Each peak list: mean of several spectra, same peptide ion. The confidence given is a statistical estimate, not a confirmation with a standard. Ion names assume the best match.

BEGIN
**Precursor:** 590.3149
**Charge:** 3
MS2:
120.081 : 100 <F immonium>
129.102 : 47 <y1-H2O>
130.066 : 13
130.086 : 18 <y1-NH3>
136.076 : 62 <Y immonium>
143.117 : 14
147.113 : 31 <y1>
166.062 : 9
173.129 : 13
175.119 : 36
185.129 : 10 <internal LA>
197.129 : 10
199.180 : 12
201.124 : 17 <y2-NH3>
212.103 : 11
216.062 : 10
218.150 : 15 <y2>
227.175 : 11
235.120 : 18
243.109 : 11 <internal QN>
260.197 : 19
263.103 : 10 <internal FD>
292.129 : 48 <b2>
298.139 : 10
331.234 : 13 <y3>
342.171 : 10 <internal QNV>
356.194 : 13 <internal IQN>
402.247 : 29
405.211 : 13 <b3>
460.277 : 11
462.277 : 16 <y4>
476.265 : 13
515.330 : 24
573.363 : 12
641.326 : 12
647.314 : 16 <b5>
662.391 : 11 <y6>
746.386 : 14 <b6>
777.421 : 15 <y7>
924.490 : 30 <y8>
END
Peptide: YQIQNVVFDTVMLAK
Conf.: 0.99
Formula: C81H129N19O23S
Bonds covered: 11 of 14

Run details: Source species: Escherichia coli. Fragmentation: HCD.